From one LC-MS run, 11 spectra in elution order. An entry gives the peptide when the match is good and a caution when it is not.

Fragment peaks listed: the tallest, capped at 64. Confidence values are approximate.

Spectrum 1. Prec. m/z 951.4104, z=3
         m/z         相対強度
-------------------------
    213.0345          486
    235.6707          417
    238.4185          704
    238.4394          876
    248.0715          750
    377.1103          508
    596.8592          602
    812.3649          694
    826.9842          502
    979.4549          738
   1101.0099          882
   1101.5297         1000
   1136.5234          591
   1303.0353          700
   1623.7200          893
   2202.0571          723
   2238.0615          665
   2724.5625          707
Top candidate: SC[+57.0215]ESDAPFPVHPGTSEC[+57.0215]C[+57.0215]TKEGLER as its M+2 isotope
P(correct): 60%
Fragment assignments:
248.0715	b2
377.1103	b3
812.3649	y14(2+)
1101.0099	y19(2+)
1136.5234	y20(2+)
1623.7200	y14

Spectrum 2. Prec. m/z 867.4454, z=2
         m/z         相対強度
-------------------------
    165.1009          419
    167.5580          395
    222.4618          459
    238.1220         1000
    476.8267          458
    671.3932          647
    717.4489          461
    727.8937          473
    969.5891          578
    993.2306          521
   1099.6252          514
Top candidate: FNQNMEGLKGQLTPR as its M+1 isotope
P(correct): 60%
Fragment assignments:
671.3932	y6
969.5891	y9

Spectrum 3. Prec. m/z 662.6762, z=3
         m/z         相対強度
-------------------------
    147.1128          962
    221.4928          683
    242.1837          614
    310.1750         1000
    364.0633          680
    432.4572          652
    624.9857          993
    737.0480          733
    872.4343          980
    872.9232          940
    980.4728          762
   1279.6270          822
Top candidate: IKENGEC[+57.0215]RELYLVAYK as its M+1 isotope
P(correct): 45%
Next best: IKEN[+0.9840]GEC[+57.0215]RELYLVAYK - 10%
Fragment assignments, assuming the first:
147.1128	y1
242.1837	b2
310.1750	y2
872.4343	y14(2+)

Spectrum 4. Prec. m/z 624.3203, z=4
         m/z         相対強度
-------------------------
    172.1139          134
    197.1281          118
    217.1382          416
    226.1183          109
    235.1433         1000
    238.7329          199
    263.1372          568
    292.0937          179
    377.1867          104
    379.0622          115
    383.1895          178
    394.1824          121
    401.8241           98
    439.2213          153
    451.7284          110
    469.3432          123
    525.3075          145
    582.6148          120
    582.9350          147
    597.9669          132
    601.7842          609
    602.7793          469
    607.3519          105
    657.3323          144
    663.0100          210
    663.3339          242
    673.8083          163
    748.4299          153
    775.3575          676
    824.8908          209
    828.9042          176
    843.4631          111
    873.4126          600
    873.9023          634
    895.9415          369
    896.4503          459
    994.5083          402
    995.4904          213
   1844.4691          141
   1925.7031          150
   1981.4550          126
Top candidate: LKYVMLPVADQEKC[+57.0215]ELHYEK as its M+1 isotope
P(correct): 75%
Fragment assignments:
394.1824	int(YVM)
439.2213	y3
582.6148	y14(3+)
673.8083	y10-NH3(2+)
775.3575	y12(2+)
824.8908	y13(2+)
873.4126	y14(2+)
995.4904	y16(2+)

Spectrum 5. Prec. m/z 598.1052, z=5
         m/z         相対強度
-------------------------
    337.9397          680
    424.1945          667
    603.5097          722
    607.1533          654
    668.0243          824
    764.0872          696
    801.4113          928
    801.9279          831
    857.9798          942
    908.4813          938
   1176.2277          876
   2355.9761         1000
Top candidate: SHFPESWLWTIEELKEPEKNGISTK as its M+1 isotope
P(correct): 35%
Fragment assignments:
668.0243	y17(3+)
801.4113	y14(2+)
857.9798	y15(2+)
908.4813	y16(2+)

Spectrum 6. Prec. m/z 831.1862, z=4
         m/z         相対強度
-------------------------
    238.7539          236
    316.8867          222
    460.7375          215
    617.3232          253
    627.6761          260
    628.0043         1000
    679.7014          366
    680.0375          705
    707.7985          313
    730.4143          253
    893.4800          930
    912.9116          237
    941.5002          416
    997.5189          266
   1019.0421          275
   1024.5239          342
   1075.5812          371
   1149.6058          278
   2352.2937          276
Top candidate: GVPVKVTNVKDGTTHSTSLDLFMYLNEVAGK as its M+1 isotope
P(correct): 60%
Fragment assignments:
617.3232	y6
679.7014	b20(3+)
680.0375	b20(3+) 13C
730.4143	y7
893.4800	y8
1019.0421	b20(2+)
1024.5239	y9
1075.5812	b21(2+)

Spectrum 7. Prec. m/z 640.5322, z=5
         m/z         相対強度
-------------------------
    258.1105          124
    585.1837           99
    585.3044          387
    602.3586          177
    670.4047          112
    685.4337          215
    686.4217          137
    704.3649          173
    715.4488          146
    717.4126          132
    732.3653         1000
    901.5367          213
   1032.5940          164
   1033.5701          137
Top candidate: ERVEAFLGAELC[+57.0215]QEAHNPIMSVLGQAAKK as its M+2 isotope
P(correct): 60%
Fragment assignments:
258.1105	int(QE)
585.3044	b5
602.3586	y6
715.4488	y7
732.3653	b6
901.5367	y9
1032.5940	y10

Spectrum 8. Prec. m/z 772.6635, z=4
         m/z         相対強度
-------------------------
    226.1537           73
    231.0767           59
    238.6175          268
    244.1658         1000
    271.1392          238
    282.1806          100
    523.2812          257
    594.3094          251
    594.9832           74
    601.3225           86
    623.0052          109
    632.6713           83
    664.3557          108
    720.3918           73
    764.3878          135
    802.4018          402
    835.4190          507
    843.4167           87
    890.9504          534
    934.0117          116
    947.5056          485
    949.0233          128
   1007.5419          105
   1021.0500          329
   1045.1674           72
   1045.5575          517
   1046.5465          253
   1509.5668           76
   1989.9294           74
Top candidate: FRVVSMDKNLHPLNELFPLAYIEDPK as its M+2 isotope
P(correct): 90%
Mods: none
Bond coverage: 10 of 25
Fragment assignments:
226.1537	y2-H2O
244.1658	y2
282.1806	int(PLA)
523.2812	y9(2+)
594.3094	b15(3+)
601.3225	y5
632.6713	y16(3+)
664.3557	b11(2+)
720.3918	b6
764.3878	y6
835.4190	b7
890.9504	b15(2+)
947.5056	b16(2+)
1021.0500	b17(2+)
1045.5575	y9

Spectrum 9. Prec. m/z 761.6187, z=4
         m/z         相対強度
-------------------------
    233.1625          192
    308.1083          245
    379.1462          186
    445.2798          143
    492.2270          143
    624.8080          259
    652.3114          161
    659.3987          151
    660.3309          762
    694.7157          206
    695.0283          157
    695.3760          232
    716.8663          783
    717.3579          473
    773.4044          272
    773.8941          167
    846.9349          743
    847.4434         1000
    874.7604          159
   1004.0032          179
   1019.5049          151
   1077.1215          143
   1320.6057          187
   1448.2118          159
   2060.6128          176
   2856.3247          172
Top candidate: FC[+57.0215]ALNWEDQSVFILAMVDEDKKNNR as its M+1 isotope
P(correct): 98%
Mods: carbamidomethylation on C2
Bond coverage: 12 of 24
Species: Rattus norvegicus
Fragment assignments:
308.1083	b2
379.1462	b3
445.2798	int(FILA)
492.2270	b4
624.8080	y10(2+)
659.3987	y5
660.3309	y11(2+)
716.8663	y12(2+)
773.4044	y13(2+)
846.9349	y14(2+)
847.4434	y14(2+) 13C
1004.0032	y17(2+)
1320.6057	b22(2+)
1448.2118	y24(2+)

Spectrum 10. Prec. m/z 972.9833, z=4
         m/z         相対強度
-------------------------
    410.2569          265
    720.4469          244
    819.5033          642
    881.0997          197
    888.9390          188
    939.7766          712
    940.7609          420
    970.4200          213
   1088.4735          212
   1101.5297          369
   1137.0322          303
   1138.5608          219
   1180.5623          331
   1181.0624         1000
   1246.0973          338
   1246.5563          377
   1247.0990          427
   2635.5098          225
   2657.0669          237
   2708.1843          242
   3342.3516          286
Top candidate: HKDIILVVDN[+0.9840]TFMSAYFQRPLALGADIC[+57.0215]MC[+57.0215]SATK as its M+2 isotope
P(correct): 40%
Next best: HKDIILVVDNTFMSAYFQRPLALGADIC[+57.0215]MC[+57.0215]SATK as its M+3 isotope - 20%
Fragment assignments, assuming the first:
410.2569	b7(2+)
720.4469	b6
819.5033	b7
970.4200	y8
1101.5297	y19(2+)
1137.0322	y20(2+)
1180.5623	y21(2+)
1181.0624	y21(2+) 13C
1246.0973	y22(2+)

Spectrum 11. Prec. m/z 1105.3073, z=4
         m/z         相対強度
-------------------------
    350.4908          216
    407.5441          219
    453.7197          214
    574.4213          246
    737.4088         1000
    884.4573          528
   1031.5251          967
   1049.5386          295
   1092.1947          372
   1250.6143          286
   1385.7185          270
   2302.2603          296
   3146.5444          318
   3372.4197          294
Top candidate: GLQVALEEFHRHPPVQWAFQEIGVDSADDLFFSAGTFVR as its M+2 isotope
P(correct): 55%
Fragment assignments:
737.4088	y7
884.4573	y8
1031.5251	y9
1250.6143	b21(2+)

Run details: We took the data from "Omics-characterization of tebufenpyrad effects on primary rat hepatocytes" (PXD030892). Organism(s): Rattus norvegicus. Proteins were proteolysed with trypsin. Instrument | Q Exactive.